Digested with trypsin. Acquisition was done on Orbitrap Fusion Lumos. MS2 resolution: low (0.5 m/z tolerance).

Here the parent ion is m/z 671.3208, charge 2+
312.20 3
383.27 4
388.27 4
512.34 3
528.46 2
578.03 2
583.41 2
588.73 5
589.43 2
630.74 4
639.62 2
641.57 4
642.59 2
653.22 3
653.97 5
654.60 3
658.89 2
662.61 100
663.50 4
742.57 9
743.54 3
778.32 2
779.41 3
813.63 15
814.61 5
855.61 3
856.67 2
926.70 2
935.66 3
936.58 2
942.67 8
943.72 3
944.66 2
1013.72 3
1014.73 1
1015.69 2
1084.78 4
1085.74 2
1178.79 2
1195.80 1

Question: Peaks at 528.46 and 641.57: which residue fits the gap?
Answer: The two peaks differ by 113.11; this matches leucine or isoleucine (L/I), residue mass 113.08.

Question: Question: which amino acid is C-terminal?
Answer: K (lysine).

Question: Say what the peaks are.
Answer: b3-NH3 at 312.20 | b4-NH3 at 383.27 | b5-NH3 at 512.34 | y4 at 528.46 | b6-NH3 at 583.41 | y5 at 641.57 | y5 M+1 at 642.59 | precursor-H2O^2 at 662.61 | y6 at 742.57 | y6 M+1 at 743.54 | y7 at 813.63 | b8 at 814.61 | y8 at 942.67 | y9 at 1013.72 | y10 at 1084.78 | y10 M+1 at 1085.74

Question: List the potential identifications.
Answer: QEAAEATLM[+15.9949]AYK
Confidence: almost certain

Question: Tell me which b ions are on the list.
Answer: b8.

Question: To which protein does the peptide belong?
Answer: 14-3-3 domain-containing protein (SELMODRAFT_229825, D8QPI4), residues 147 to 158.

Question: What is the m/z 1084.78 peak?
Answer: That peak, m/z 1084.78, is y10: the last 10 residues (AAEATLMAYK), charge 1+.

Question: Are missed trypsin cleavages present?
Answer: There are none.